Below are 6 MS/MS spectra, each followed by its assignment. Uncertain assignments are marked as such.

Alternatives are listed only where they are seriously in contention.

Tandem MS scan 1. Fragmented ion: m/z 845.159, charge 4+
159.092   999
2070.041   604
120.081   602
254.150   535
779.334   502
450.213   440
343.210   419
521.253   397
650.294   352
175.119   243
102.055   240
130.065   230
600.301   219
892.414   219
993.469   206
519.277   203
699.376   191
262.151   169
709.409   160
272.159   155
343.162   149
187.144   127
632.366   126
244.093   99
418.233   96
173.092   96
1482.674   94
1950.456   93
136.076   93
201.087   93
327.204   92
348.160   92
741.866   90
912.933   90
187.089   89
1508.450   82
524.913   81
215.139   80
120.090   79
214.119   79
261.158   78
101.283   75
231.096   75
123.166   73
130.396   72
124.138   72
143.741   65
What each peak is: y1 at 175.119 | y2 at 262.151 | y4 at 450.213 | y5 at 521.253 | y6 at 650.294 | y7 at 779.334 | y8 at 892.414 | y9 at 993.469 | b19 at 2070.041 | internal-EA-28 at 173.092 | internal-TL-28 at 187.144 | internal-EA at 201.087 | internal-TL at 215.139 | internal-ET at 231.096 | internal-DGA at 244.093 | internal-IAS-18 at 254.150 | internal-IAS at 272.159 | imm. E at 102.055 | imm. F at 120.081 | imm. Y at 136.076 | imm. W at 159.092
Top candidate: YLGIHIASPVFDGAREEDVWETLEEAGMSR, 0.90
Monoisotopic mass: 3376.6034 Da; Bonds covered: 9 of 29; Source protein: DNA-directed RNA polymerase subunit beta (rpoB, P37870); Order taken from the database: Y1-V19, W20-E21, G27-M28

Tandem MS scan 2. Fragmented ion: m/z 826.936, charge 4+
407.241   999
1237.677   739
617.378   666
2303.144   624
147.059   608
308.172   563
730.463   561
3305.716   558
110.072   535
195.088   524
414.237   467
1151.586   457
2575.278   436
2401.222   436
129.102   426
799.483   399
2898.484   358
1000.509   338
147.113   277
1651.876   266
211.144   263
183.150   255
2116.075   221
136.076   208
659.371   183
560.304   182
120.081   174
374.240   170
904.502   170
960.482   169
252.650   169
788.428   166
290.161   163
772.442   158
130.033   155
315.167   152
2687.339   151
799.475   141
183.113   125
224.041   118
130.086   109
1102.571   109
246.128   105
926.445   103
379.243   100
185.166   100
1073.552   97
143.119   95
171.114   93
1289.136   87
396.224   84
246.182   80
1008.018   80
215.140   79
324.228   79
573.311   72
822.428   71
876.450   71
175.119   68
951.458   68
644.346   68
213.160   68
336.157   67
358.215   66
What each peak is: y1 at 147.113 | y2 at 246.182 | y3 at 374.240 | y5 at 560.304 | y6 at 659.371 | y10 at 1102.571 | y12^2+ at 644.346 | y15^2+ at 822.428 | y18^2+ at 1008.018 | y19 at 2116.075 | y21^2+ at 1151.586 | y22 at 2401.222 | y23 at 2575.278 | y26 at 2898.484 | b2 at 195.088 | b3 at 308.172 | b4 at 407.241 | b5^2+ at 252.650 | b6 at 617.378 | b7 at 730.463 | b8 at 904.502 | y1-18 at 129.102 | y1-17 at 130.086 | b3-18 at 290.161 | b18-18^2+ at 1000.509 | a4 at 379.243 | internal-GI-28 at 143.119 | internal-GI at 171.114 | internal-PI-28 at 183.150 | internal-IV-28 at 185.166 | internal-PI at 211.144 | internal-IV at 213.160 | internal-TL at 215.140 | internal-PII at 324.228 | imm. H at 110.072
Top candidate: HGIVPIIC[+71.0371]VGETLEEREAGKTNDLVADQVK, 0.90
Source protein: Triosephosphate isomerase (tpiA, P27876)

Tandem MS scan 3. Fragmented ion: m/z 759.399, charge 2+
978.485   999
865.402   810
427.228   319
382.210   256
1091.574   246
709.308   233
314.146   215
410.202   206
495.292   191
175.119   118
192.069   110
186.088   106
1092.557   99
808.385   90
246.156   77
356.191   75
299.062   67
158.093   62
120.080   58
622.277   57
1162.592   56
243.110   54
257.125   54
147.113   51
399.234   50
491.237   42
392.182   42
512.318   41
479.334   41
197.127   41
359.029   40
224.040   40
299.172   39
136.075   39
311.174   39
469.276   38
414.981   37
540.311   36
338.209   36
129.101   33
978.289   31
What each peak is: y1 at 175.119 | y2 at 246.156 | y4 at 491.237 | y5 at 622.277 | y6 at 709.308 | y7 at 808.385 | y8 at 865.402 | y9 at 978.485 | y10 at 1091.574 | y11 at 1162.592 | b4 at 356.191 | b5 at 427.228 | b6 at 540.311 | y1-17 at 158.093 | b5-17 at 410.202 | a5 at 399.234 | a6 at 512.318 | internal-AN at 186.088 | internal-GAN at 243.110 | internal-ANA at 257.125 | internal-NAI at 299.172 | internal-GANA at 314.146
Top candidate: LGANAILGVSMAC[+71.0371]AR, 0.90
Source protein: Enolase (eno, P37869)

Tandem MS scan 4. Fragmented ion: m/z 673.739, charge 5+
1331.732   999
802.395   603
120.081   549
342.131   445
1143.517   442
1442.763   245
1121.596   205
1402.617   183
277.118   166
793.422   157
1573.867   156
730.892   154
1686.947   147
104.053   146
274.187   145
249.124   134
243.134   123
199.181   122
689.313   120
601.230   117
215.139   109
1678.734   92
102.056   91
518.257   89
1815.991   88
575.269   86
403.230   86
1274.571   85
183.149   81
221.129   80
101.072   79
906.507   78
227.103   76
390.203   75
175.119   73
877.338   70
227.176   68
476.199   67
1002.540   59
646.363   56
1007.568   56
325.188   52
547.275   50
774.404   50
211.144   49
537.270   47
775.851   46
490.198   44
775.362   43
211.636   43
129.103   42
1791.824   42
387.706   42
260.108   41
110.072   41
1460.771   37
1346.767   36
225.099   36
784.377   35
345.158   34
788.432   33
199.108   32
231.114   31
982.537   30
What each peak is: y1 at 175.119 | y2 at 274.187 | y3 at 403.230 | y4 at 518.257 | y6 at 793.422 | y7 at 906.507 | y9 at 1121.596 | y11 at 1331.732 | y12 at 1460.771 | y12^2+ at 730.892 | y13 at 1573.867 | y14 at 1686.947 | y15 at 1815.991 | b2 at 225.099 | b4 at 476.199 | b5 at 575.269 | b7 at 689.313 | b7^2+ at 345.158 | b8 at 802.395 | b11 at 1143.517 | b12 at 1274.571 | b13 at 1402.617 | b15 at 1678.734 | b16 at 1791.824 | y12-18 at 1442.763 | a5 at 547.275 | a8 at 774.404 | internal-LP-28 at 183.149 | internal-PE-28 at 199.108 | internal-LI-28 at 199.181 | internal-LP at 211.144 | internal-TL at 215.139 | internal-PE at 227.103 | internal-LI at 227.176 | internal-EL at 243.134 | internal-FE-28 at 249.124 | internal-MQ at 260.108 | internal-FE at 277.118 | internal-PLN at 325.188 | internal-PED at 342.131 | internal-FEL at 390.203 | internal-PEDMQ at 601.230 | imm. Q at 101.072 | imm. E at 102.056 | imm. M at 104.053 | imm. H at 110.072 | imm. F at 120.081
Top candidate: SHHNVGGLPEDMQFELIEPLNTLFKDEVR, 0.99
Monoisotopic mass: 3363.6558 Da; Bonds covered: 20 of 28; Source protein: GMP synthase [glutamine-hydrolyzing] (guaA, P29727); Order taken from the database: S1-H2, H3-N4, P9-D11, P19-L20, N21-T22, F24-K25

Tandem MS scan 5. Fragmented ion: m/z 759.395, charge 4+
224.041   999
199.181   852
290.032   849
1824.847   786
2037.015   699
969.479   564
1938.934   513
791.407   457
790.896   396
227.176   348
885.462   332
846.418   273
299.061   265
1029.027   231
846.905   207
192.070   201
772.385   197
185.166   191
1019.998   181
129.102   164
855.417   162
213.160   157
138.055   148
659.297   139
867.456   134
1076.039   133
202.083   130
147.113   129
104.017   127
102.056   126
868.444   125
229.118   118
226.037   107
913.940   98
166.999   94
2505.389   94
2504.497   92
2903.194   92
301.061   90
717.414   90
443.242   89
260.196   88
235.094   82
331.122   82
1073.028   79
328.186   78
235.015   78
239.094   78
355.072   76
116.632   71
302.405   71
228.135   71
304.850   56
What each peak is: y1 at 147.113 | y2 at 260.196 | y6 at 717.414 | y14^2+ at 790.896 | y15^2+ at 855.417 | y16 at 1824.847 | y17^2+ at 969.479 | y18 at 2037.015 | b2 at 227.176 | b7 at 772.385 | b8 at 885.462 | y1-18 at 129.102 | y8-18^2+ at 443.242 | y15-18^2+ at 846.418 | y15-17^2+ at 846.905 | b8-18 at 867.456 | b8-17 at 868.444 | a2 at 199.181 | internal-LV-28 at 185.166 | internal-NS at 202.083 | internal-LV at 213.160 | internal-IN at 228.135 | internal-LD at 229.118 | internal-VLD at 328.186 | internal-NSE at 331.122 | imm. E at 102.056
Top candidate: LINSETNLLVLDEPTNHLDADAKEELK, 0.90
Monoisotopic mass: 3033.5506 Da; Bonds covered: 11 of 26; Source protein: Uncharacterized ABC transporter ATP-binding protein YfmM (yfmM, O34512); Order taken from the database: N3-N7, P14-D21, A22-E25

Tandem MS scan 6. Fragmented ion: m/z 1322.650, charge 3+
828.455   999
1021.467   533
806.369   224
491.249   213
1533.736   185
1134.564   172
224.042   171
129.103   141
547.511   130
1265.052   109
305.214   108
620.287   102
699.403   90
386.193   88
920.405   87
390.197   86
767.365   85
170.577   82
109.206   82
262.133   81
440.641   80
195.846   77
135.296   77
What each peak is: y3 at 390.197 | y4 at 491.249 | y5 at 620.287 | y6 at 806.369 | y7 at 920.405 | y8 at 1021.467 | y9 at 1134.564 | b8 at 828.455 | y1-18 at 129.103
Top candidate: KVTAEDALPFGTVLTLAATGSEM[+15.9949]NPDSVITNWETNEK, 0.60

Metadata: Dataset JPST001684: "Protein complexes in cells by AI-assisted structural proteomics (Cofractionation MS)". Sample: Bacillus subtilis subsp. subtilis str. 168. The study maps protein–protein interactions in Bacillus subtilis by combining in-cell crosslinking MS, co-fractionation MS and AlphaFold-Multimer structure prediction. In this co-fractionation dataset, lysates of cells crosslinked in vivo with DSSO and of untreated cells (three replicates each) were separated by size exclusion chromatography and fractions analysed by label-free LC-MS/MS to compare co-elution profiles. The proteins underwent trypsin digestion. Acquisition was done on Q Exactive.